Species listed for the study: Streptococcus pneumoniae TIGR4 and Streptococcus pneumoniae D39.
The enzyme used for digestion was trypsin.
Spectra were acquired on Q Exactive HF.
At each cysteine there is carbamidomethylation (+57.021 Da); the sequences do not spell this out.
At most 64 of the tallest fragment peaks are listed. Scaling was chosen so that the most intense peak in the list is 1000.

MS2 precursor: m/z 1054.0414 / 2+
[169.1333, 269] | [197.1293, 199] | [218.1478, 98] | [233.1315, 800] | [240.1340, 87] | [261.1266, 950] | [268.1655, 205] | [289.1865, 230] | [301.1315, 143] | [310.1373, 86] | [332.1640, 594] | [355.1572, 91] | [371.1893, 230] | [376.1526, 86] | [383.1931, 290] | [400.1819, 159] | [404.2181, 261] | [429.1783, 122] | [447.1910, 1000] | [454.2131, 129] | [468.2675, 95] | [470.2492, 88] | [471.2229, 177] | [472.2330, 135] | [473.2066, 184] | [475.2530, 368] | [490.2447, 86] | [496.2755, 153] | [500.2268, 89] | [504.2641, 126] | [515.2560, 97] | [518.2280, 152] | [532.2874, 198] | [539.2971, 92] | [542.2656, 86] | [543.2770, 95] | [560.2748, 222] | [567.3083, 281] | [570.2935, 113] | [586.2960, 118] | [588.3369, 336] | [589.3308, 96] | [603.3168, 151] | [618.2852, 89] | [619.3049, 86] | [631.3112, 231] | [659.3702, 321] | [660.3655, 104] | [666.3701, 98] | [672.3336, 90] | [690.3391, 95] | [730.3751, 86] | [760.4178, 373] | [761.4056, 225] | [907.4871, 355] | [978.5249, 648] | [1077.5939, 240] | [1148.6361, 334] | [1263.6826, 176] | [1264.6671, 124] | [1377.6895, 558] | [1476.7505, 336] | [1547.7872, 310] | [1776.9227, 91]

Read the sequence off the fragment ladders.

For the precursor at m/z 1054.0414 in charge state 2+, the neutral mass is 2106.068 Da.

For the y series, read from the C-terminus and start from water plus a proton (19.018):
y2 218.1478: +199.1300 = possibly A + K (order not shown)
y3 289.1865: +71.0387 = A
y4 404.2181: +115.0316 = D
y5 475.2530: +71.0349 = A
y6 588.3369: +113.0839 = L/I
y7 659.3702: +71.0333 = A
y8 760.4178: +101.0476 = T
y9 907.4871: +147.0693 = F
y10 978.5249: +71.0378 = A
y11 1077.5939: +99.0690 = V
y12 1148.6361: +71.0422 = A
y14 1377.6895: +229.0534 = possibly D + N (order not shown)
y15 1476.7505: +99.0610 = V
y16 1547.7872: +71.0367 = A
Taking the last y ion from MH+ leaves 559.29 = a stretch of undetermined residues

b series | from N-terminus | start H+ (1.007):
b2 261.1266: +260.1193 = possibly L/I + M(+15.99), or P + Y (order not shown)
b3 332.1640: +71.0374 = A
b4 447.1910: +115.0270 = D
b5 560.2748: +113.0838 = L/I
b6 631.3112: +71.0364 = A
b7 730.3751: +99.0639 = V

That gives {260.1193}ADLAV{229.0534}AVAFTALADA{199.1300}; these steps do not settle the rest. L stands for leucine or isoleucine, which have the same mass.

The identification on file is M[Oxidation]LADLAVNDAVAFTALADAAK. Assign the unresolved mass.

The gap of 260.1193 is M[Oxidation]L, calculated 260.119.
The gap of 229.0534 is ND, calculated 229.070.
The gap of 199.1300 is AK, calculated 199.132.
Its calculated mass is 2106.067 Da, and the precursor gives 2106.068.

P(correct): 99%
Matched peaks: 218.1478 y2 | 289.1865 y3 | 404.2181 y4 | 475.2530 y5 | 588.3369 y6 | 659.3702 y7 | 760.4178 y8 | 907.4871 y9 | 978.5249 y10 | 1077.5939 y11 | 539.2971 y11^2+ | 1148.6361 y12 | 1377.6895 y14 | 1476.7505 y15 | 1547.7872 y16 | 261.1266 b2 | 332.1640 b3 | 447.1910 b4 | 560.2748 b5 | 631.3112 b6 | 730.3751 b7 | 197.1293 b2-CH4SO | 268.1655 b3-CH4SO | 383.1931 b4-CH4SO | 429.1783 b4-H2O | 496.2755 b5-CH4SO | 542.2656 b5-H2O | 233.1315 a2 | 603.3168 a6 | 371.1893 int ADLA | 400.1819 int AVND